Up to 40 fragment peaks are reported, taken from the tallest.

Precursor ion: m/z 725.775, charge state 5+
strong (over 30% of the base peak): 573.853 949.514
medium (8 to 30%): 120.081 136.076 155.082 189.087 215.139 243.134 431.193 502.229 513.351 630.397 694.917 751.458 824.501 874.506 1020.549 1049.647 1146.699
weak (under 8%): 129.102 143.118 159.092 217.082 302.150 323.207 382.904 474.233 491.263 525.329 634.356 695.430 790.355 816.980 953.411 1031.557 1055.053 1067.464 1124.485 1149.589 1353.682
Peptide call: SENMK(+14.02)WYNGPTLEEALDMLEIPPKPVDKPLR
Confidence in the match: outside chance
Observed mass: 3623.839 Da
Fragment ions:
imm. Y: 136.076
internal-GP: 155.082
imm. W: 159.092
a2: 189.087
internal-TL: 215.139
b2: 217.082
internal-LE: 243.134
internal-PPK: 323.207
y10 3+: 382.904
internal-ALDM: 431.193
y4: 513.351
y9 2+: 525.329
y10 2+: 573.853
y11 2+: 630.397
internal-PPKPVD: 634.356
y12 2+: 694.917
y13 2+: 751.458
b6: 790.355
y14 2+: 816.980
y7: 824.501
b7: 953.411
y9: 1049.647
b8: 1067.464
b9: 1124.485
y10: 1146.699

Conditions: Protease: trypsin. For these measurements the instrument was Orbitrap Exploris 480 and fragmentation was done by HCD.